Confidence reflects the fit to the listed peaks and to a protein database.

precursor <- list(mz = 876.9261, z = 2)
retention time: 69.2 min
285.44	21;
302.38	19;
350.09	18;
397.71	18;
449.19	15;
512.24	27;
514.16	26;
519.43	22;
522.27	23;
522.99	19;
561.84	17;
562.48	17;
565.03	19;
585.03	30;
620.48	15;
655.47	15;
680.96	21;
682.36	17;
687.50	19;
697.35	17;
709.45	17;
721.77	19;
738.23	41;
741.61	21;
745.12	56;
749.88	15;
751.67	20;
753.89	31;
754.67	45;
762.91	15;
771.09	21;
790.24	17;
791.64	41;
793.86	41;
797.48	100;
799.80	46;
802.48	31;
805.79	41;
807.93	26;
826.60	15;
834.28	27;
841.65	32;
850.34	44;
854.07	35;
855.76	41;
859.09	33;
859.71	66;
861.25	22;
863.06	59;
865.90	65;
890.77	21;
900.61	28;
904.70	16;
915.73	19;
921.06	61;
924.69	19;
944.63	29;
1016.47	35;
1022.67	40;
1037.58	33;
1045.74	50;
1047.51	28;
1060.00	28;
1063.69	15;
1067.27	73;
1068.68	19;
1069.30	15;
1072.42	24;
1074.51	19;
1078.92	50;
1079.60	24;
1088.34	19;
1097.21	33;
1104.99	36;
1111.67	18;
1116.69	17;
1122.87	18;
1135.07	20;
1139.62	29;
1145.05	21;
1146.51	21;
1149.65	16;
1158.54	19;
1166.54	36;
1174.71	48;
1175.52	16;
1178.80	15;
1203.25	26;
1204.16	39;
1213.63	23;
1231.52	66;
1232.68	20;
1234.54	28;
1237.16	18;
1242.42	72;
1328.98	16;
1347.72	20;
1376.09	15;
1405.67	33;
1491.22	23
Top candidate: VFFQGETFDYIGSSR
Estimated probability: 0.99
Mods: none | Theoretical neutral mass: 1751.8155 Da | Error: +12.6 ppm | Share of listed intensity explained: 18% | Bonds covered: 9 of 14 | Source protein: Nicastrin (NCSTN, Q92542) | Residues: 328-342 | Organism: Homo sapiens | Neutral mass: 1751.838 Da | Termini: one end was not made by the enzyme
Ion assignments: 519.43 -> y(5); 522.27 -> b(4); 562.48 -> b(5)-NH3; 682.36 -> y(6); 753.89 -> y(13) 2+; 797.48 -> y(7); 944.63 -> y(8); 1045.74 -> y(9); 1174.71 -> y(10); 1175.52 -> y(10) isotope; 1213.63 -> y(11)-H2O; 1231.52 -> y(11); 1232.68 -> y(11) isotope; 1234.54 -> b(10); 1347.72 -> b(11)

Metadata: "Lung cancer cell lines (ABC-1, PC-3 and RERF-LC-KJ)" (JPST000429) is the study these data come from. Sample from Homo sapiens. The sample: strain: RERF-LC-KJ; material: cells; health: lung adenocarcinoma. Digested with trypsin. How were the spectra acquired? On LTQ Orbitrap, using CID. Expect fragment mass errors of up to 0.5 m/z.